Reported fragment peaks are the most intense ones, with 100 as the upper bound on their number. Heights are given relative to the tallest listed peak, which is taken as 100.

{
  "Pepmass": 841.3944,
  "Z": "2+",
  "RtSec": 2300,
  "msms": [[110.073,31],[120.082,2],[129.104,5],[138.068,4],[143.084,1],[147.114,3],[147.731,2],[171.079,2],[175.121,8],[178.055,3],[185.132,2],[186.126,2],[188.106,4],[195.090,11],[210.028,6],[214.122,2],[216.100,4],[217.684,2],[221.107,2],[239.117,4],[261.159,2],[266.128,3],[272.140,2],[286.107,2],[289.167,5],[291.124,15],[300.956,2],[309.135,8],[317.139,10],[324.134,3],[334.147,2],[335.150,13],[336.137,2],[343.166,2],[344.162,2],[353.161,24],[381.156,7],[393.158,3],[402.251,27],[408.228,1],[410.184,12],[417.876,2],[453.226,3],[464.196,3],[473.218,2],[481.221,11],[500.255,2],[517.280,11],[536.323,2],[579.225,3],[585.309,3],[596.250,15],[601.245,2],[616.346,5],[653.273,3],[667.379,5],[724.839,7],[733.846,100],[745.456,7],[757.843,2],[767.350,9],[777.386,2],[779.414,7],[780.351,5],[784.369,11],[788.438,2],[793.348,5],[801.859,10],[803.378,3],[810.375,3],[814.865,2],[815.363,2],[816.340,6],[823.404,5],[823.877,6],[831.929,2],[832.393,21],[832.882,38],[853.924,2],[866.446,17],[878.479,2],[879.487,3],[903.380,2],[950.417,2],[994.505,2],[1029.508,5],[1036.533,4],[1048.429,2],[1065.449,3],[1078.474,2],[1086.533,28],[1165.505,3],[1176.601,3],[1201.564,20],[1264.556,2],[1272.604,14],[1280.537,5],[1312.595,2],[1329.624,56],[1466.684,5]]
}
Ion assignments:
175.12,y1+ +R
289.17,y2+ +N
402.25,y3+ +L
517.28,y4+ +D
616.35,y5+ +V
779.41,y6+ +Y
866.45,y7+ +S
1029.51,y8+ +Y
1086.53,y9+ +G
1201.56,y10+ +D
1272.60,y11+ +A
1329.62,y12+ +G
1466.68,y13+ +H
733.85,y13++
784.37,y14++ +T
216.10,b2+ +NT
353.16,b3+ +H
410.18,b4+ +G
481.22,b5+ +A
596.25,b6+ +D
653.27,b7+ +G
816.34,b8+ +Y
1165.51,b11+ +SYV
1280.54,b12+ +D
272.14,y2-NH3+
500.26,y4-NH3+
1312.60,y12-NH3+
724.84,y13-H2O++
335.15,b3-H2O+
336.14,b3-NH3+
393.16,b4-NH3+
464.20,b5-NH3+
579.23,b6-NH3+
1048.43,b10-H2O+
188.11,a2+
453.23,a5+
832.39,precursor-H2O++
832.88,precursor-NH3++
195.09,int HG
221.11,int TH-H2O
239.12,int TH
266.13,int HGA
343.17,int DLN
381.16,int HGAD
110.07,imm(H)
ID: NTHGADGYSYVDLNR
Certainty: confident
Mods: none
Formula: C71H104N22O26
Bond coverage: 14 of 14

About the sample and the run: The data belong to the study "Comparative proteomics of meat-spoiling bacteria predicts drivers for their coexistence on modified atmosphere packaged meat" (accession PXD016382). Experimental condition: material: bacterial cells; medium: meat simulation medium; time: exponential growth phase. The peptides come from proteins digested with trypsin. Fragmentation: HCD; instrument: Q Exactive HF-X.